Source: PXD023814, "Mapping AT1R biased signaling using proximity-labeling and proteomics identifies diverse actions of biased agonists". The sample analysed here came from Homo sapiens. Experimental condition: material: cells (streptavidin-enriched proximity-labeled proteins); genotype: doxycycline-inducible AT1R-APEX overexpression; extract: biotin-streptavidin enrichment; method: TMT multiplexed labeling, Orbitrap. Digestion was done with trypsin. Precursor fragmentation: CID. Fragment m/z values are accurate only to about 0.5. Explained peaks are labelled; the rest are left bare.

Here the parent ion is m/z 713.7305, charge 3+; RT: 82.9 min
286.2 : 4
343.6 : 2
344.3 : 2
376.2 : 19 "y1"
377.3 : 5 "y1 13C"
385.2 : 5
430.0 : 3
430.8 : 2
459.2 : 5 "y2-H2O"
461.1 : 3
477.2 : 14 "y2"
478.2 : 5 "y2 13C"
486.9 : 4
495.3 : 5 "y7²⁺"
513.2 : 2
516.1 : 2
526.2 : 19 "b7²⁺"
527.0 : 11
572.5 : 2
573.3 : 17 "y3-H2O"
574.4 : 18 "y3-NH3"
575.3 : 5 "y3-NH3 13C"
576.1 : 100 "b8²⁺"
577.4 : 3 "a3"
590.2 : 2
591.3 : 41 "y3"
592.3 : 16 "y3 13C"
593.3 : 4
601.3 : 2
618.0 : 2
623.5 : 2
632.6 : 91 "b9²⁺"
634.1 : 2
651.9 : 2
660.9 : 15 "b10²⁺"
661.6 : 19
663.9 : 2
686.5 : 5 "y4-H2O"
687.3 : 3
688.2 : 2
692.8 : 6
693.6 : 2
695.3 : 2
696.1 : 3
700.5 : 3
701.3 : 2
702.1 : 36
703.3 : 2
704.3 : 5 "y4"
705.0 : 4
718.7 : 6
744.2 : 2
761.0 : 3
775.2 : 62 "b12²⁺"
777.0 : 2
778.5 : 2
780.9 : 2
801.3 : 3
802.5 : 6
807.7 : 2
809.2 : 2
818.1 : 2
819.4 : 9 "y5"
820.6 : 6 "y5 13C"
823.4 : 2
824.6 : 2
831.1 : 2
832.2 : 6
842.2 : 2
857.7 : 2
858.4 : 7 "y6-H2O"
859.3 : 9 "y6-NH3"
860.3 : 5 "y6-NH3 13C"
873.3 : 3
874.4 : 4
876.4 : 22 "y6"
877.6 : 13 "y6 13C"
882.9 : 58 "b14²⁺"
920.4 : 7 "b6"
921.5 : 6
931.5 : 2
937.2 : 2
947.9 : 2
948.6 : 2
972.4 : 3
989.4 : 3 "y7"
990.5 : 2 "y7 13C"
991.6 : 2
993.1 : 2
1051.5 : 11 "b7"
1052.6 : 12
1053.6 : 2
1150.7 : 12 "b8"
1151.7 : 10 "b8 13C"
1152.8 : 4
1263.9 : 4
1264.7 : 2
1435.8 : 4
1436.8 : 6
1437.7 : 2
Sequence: [TMT6plex]-IDFSDIMVLGDINTK[TMT6plex]
Posterior probability: 0.99
Modified residues: a TMT 6/10/11-plex tag on the N-terminus and a TMT 6/10/11-plex tag on K15
Theoretical neutral mass: 2138.1699 Da
Precursor error: -0.1 ppm
Matched intensity: 71%
Bonds covered: 9 of 14
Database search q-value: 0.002
Protein: Solute carrier family 12 member 2 (SLC12A2, P55011)
Taxon: Homo sapiens
Order taken from the database: I1-I6